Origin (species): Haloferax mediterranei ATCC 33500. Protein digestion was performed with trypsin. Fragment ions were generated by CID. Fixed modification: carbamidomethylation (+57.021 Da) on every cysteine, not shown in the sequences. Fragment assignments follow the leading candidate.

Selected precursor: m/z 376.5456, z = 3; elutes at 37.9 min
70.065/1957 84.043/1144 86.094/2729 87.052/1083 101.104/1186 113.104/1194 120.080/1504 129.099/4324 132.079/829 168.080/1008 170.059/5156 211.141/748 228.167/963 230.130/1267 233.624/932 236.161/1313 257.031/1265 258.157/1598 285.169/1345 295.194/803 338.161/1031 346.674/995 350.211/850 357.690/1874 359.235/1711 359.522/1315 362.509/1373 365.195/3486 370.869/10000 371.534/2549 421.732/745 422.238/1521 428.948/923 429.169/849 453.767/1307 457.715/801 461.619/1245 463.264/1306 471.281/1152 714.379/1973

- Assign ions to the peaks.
  - 359.235: y3
- 714.379: y6
- 357.690: y6^2
- 421.732: y7^2
- 471.281: y8^2
- 258.157: a2
- 370.869: parent-NH3^3
- 70.065: imm. P
- 84.043: imm. E-H2O
- 86.094: imm. L/I

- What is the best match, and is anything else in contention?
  {"WVKPEEIAR": "high"}

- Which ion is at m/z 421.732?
  m/z 421.732 is labelled y7^2, which refers to the last 7 residues (KPEEIAR), charge 2+.

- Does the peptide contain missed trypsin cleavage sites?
  No site was missed.

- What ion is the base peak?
  It is parent-NH3^3 at m/z 370.869: the whole peptide after loss of ammonia.